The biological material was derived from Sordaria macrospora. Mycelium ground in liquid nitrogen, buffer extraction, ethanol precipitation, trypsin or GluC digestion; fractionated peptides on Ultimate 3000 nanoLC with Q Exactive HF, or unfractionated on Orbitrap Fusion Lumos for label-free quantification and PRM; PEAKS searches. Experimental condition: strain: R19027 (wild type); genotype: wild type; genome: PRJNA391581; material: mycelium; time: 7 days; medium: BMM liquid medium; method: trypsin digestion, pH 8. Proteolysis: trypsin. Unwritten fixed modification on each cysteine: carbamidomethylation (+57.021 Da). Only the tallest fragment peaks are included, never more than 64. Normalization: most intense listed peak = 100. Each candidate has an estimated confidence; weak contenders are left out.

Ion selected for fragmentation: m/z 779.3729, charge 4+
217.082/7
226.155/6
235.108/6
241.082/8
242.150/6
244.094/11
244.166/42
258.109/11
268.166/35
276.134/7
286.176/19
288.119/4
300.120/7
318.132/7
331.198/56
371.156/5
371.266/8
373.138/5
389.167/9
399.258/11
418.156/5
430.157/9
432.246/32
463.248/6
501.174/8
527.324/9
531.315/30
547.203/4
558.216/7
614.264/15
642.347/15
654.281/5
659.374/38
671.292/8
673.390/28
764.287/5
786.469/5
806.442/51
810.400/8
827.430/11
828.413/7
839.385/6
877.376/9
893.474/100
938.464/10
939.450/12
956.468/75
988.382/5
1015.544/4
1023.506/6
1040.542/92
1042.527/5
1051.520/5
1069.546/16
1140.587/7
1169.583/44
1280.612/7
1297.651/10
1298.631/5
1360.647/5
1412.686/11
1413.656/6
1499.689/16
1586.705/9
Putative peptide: VSVLQDGQEIATTDASSDQEFSFQVTSPK, 99%
Calculated monoisotopic mass: 3113.4677 Da | Error: -1.7 ppm | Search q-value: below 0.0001 | From protein: Glycoside hydrolase family 2 protein (SMACR_00262, A0A8S9A1G0) | Location: 317-345 | Species: Sordaria macrospora
Annotation: 244.166 is y2 | 331.198 is y3 | 432.246 is y4 | 531.315 is y5 | 659.374 is y6 | 806.442 is y7 | 893.474 is y8 | 1040.542 is y9 | 1169.583 is y10 | 1297.651 is y11 | 1499.689 is y13 | 286.176 is b3 | 399.258 is b4 | 527.324 is b5 | 642.347 is b6 | 827.430 is b8 | 956.468 is b9 | 1069.546 is b10 | 1140.587 is b11 | 226.155 is y2-H2O | 1023.506 is y9-NH3 | 1280.612 is y11-NH3 | 268.166 is b3-H2O | 810.400 is b8-NH3 | 938.464 is b9-H2O | 939.450 is b9-NH3 | 371.266 is a4 | 217.082 is TD internal | 235.108 is FS internal | 242.150 is LQ internal | 244.094 is QD internal | 258.109 is QE internal | 276.134 is FQ internal | 288.119 is TDA internal | 300.120 is TTD-H2O internal | 318.132 is TTD internal | 373.138 is DQE internal | 389.167 is ATTD internal | 418.156 is SSDQ internal | 430.157 is DGQE internal